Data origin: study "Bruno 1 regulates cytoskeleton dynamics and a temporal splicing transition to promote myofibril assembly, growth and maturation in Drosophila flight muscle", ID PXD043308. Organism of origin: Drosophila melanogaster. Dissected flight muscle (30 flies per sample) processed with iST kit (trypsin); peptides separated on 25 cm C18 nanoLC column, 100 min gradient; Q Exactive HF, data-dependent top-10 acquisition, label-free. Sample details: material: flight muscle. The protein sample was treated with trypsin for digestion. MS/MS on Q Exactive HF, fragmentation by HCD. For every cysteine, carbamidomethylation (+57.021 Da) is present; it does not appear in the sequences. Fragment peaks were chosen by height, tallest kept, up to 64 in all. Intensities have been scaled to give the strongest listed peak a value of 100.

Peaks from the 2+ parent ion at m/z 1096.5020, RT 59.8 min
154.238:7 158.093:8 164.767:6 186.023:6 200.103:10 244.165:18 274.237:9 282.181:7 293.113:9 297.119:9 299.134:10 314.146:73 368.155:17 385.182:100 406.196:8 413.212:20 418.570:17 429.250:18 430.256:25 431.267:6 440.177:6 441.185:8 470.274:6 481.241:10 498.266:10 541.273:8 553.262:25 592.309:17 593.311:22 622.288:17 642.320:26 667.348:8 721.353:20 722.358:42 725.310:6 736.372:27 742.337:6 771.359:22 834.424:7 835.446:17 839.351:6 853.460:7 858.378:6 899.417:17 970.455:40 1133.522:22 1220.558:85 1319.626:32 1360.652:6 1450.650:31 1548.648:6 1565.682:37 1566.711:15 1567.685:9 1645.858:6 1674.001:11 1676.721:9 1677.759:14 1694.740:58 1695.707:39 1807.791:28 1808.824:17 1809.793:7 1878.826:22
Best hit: NAQAIEDMVSYAQETQHEK (near certain, 99%)
Mods: none
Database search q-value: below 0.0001
Source protein: 26S proteasome non-ATPase regulatory subunit 1 (Rpn2, Q9V3P6)
Position in protein: 540-558
Taxon: Drosophila melanogaster
Measured neutral mass: 2190.989 Da
Fragment matches:
* 413.212 = y3 +HEK
* 541.273 = y4 +Q
* 642.320 = y5 +T
* 771.359 = y6 +E
* 899.417 = y7 +Q
* 970.455 = y8 +A
* 1133.522 = y9 +Y
* 1220.558 = y10 +S
* 1319.626 = y11 +V
* 1450.650 = y12 +M
* 1565.682 = y13 +D
* 1694.740 = y14 +E
* 1807.791 = y15 +I
* 1878.826 = y16 +A
* 314.146 = b3 +NAQ
* 385.182 = b4 +A
* 498.266 = b5 +I
* 742.337 = b7 +ED
* 1548.648 = y13-NH3
* 1676.721 = y14-H2O
* 839.351 = y14-NH3++
* 297.119 = b3-NH3
* 368.155 = b4-NH3
* 481.241 = b5-NH3
* 725.310 = b7-NH3
* 158.093 = a2
* 470.274 = a5
* 200.103 = internal-AQ